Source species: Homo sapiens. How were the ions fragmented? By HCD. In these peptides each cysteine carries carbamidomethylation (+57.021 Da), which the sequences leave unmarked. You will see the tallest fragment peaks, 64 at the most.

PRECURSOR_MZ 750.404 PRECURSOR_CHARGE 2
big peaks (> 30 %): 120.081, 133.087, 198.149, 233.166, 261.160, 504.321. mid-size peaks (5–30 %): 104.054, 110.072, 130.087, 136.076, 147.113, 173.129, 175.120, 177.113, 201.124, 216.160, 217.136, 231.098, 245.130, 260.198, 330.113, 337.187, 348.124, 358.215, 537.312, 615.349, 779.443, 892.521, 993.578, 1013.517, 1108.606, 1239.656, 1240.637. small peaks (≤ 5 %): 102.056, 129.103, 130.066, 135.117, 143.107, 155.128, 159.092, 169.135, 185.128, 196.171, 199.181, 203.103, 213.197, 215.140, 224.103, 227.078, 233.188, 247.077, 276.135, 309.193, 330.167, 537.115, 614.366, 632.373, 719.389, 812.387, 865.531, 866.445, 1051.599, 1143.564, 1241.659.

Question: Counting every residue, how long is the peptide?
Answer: 12 amino acid residues.

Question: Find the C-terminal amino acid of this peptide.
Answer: Lysine, K.

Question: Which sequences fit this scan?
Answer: FLMDTIFQPFLK
Chance of being right: 0.99

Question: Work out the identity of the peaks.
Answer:
mz,ion
120.08,immonium F
233.17,a2
504.32,y4
261.16,b2
779.44,y6
1239.66,y10
1108.61,y9
993.58,y8
104.05,immonium M
245.13,internal LM
615.35,y5-NH3
260.20,y2
147.11,y1
217.14,internal LM-CO
892.52,y7
358.22,internal PFL
348.12,internal MDT
330.11,internal MDT-H2O
130.09,y1-NH3
129.10,y1-H2O
276.14,internal FQ
215.14,internal TI
632.37,y5
247.08,internal MD
330.17,internal DTI

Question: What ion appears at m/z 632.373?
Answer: m/z 632.373 is labelled y5, which refers to the last 5 residues (QPFLK), charge 1+.

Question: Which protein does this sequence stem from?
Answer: Midasin (MDN1, Q9NU22), residues 5268 to 5279.

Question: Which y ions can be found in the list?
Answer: y1, y2, y4, y5, y6, y7, y8, y9 and y10.

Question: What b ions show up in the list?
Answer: b2.